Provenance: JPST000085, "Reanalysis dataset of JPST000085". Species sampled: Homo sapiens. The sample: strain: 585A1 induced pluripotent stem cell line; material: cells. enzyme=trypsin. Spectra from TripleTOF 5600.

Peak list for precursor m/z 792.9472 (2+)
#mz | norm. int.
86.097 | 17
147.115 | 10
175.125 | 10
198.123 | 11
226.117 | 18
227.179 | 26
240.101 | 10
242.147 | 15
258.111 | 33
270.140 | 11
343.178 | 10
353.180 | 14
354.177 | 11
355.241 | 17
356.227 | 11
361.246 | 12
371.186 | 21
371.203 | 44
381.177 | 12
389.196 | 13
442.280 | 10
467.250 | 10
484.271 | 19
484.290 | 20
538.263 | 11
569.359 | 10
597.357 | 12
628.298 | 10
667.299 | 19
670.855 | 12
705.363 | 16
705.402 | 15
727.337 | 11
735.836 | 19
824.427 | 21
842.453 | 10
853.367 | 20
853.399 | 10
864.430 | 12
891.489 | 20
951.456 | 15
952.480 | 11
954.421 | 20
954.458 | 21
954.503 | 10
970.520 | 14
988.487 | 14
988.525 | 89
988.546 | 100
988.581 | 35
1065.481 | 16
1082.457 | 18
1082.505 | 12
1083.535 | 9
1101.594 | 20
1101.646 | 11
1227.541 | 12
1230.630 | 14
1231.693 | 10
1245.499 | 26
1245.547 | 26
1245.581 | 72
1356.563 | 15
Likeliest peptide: ILQELPSVSQETLK
ID confidence: good
Formula: C70H121N17O24
Calculated monoisotopic mass: 1583.8770 Da
Precursor error: +1.8 ppm
Matched intensity: 23%
Bonds covered: 6 of 13
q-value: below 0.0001
Protein: Protein IWS1 homolog (IWS1, Q96ST2)
Observed mass: 1583.880 Da
Residues the ladder does not order: Q3-E4, S7-E11, T12-L13
Fragment assignments:
86.097 Imm-L/I
147.115 y1
227.179 b2
361.246 y3
467.250 b4-NH3
484.271 b4
597.357 b5
628.298 int PSVSQE
670.855 y12-H2O 2+
891.489 y8
970.520 y9-H2O
988.525 y9
1101.594 y10